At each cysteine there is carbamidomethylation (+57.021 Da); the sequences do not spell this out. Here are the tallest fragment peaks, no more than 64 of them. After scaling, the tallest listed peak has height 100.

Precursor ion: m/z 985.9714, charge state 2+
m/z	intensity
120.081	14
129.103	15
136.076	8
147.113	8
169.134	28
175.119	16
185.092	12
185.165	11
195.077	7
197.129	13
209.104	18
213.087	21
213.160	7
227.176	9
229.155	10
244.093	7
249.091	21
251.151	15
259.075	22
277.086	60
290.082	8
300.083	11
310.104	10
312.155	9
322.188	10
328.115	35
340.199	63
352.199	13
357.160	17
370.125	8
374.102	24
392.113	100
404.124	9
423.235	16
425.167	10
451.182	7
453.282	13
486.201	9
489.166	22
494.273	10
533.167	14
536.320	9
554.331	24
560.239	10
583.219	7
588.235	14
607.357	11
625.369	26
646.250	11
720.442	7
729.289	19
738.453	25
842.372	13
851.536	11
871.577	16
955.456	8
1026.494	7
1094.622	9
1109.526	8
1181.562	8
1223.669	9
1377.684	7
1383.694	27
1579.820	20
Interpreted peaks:
* 340.199 = y_3 +HAI
* 453.282 = y_4 +L
* 554.331 = y_5 +T
* 625.369 = y_6 +A
* 738.453 = y_7 +L
* 851.536 = y_8 +I
* 1094.622 = y_10 +NE
* 1223.669 = y_11 +E
* 1383.694 = y_12 +C
* 1579.820 = y_14 +PV
* 277.086 = b_2 +M(ox)E
* 392.113 = b_3 +D
* 489.166 = b_4 +P
* 588.235 = b_5 +V
* 322.188 = y_3-H2O
* 536.320 = y_5-H2O
* 607.357 = y_6-H2O
* 720.442 = y_7-H2O
* 213.087 = b_2-CH4SO
* 259.075 = b_2-H2O
* 328.115 = b_3-CH4SO
* 374.102 = b_3-H2O
* 425.167 = b_4-CH4SO
* 249.091 = a_2
* 560.239 = a_5
* 169.134 = int. PV-CO
* 197.129 = int. PV
* 209.104 = int. HA
* 227.176 = int. IL
* 244.093 = int. EN
* 251.151 = int. LH
* 290.082 = int. CE
* 312.155 = int. DPV
* 352.199 = int. TLH
* 357.160 = int. PVC
* 404.124 = int. CEN
* 423.235 = int. ATLH
* 486.201 = int. PVCE
* 533.167 = int. CENE
* 729.289 = int. PVCENE
Peptide candidates:
  M(ox)EDPVCENEILATLHAI: fairly high, 90%
Molecular formula: C83H135N21O30S2
Theoretical neutral mass: 1969.9125 Da
Precursor mass error: +8.0 ppm
Source protein: Glycine dehydrogenase (decarboxylating), mitochondrial (GLDC, P23378)
Taxon: Homo sapiens
Measured neutral mass: 1969.928 Da
Stretches of unproven order: M1-E2, N8-E9, H15-I17

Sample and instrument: Biological source: Homo sapiens. Sample conditions: clinical group: histologically normal; time: fetal; material: liver; extract: basic reversed-phase peptide fractionation; method: basic reversed-phase fractionation, LTQ Orbitrap Elite; fraction: 05. Fragmentation was carried out by HCD.